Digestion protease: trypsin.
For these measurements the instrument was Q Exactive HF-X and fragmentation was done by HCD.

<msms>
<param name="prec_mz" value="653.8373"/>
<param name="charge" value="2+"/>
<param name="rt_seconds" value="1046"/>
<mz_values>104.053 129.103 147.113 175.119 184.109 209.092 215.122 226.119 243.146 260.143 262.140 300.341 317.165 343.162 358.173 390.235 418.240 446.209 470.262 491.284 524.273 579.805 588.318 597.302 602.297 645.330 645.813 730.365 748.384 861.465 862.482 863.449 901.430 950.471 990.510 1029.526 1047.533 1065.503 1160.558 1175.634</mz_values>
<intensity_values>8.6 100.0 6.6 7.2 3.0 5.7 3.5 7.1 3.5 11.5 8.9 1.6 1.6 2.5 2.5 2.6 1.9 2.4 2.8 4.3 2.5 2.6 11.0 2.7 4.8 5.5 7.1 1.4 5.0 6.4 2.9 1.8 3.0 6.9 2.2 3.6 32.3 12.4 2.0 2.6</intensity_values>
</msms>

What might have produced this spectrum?
MKGELEQTKDK (almost certain)

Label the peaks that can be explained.
147.113 y1 | 262.140 y2 | 390.235 y3 | 491.284 y4 | 748.384 y6 | 861.465 y7 | 990.510 y8 | 1047.533 y9 | 524.273 y9++ | 1175.634 y10 | 588.318 y10++ | 260.143 b2 | 317.165 b3 | 446.209 b4 | 1160.558 b10 | 129.103 y1-H2O | 1029.526 y9-H2O | 579.805 y10-NH3++ | 645.330 precursor-NH3++ | 104.053 M immonium

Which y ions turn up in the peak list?
y1, y2, y3, y4, y6, y7, y8, y9 and y10.

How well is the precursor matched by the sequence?
+0.1 ppm, based on a calculated m/z of 653.8372.

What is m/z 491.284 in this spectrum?
The peak at m/z 491.284 is assigned to y4, which represents the last 4 residues (TKDK), charge 1+.